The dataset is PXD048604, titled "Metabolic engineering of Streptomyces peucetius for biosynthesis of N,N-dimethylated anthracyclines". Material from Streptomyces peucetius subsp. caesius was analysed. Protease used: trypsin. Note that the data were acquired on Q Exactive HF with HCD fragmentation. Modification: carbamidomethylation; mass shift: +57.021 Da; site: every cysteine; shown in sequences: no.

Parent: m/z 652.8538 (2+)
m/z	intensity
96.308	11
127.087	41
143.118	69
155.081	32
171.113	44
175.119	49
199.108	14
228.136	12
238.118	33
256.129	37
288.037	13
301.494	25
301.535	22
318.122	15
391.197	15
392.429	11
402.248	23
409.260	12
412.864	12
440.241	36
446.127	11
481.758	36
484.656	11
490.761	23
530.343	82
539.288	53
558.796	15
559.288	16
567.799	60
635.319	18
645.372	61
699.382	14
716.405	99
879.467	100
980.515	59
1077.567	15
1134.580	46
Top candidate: GIGPTYADKINR (high)
Modifications: none; Precursor error: +3.5 ppm; Explained intensity: 86%; Backbone bonds with an ion: 9 of 11; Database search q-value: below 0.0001; Protein: Adenylosuccinate synthetase (purA, A0ABY6IC84); Location: 131-142
Labelled peaks: 127.09 int GP-CO, 143.12 a2+, 155.08 int GP, 171.11 b2+, 175.12 y1+, 199.11 int PT, 228.14 b3+, 238.12 int GPT-H2O, 256.13 int GPT, 402.25 y3+, 440.24 y7++, 481.76 y8-H2O++, 490.76 y8++, 530.34 y4+, 539.29 y9++, 558.80 y10-H2O++, 559.29 y10-NH3++, 567.80 y10++, 645.37 y5+, 699.38 y6-NH3+, 716.41 y6+, 879.47 y7+, 980.52 y8+, 1077.57 y9+, 1134.58 y10+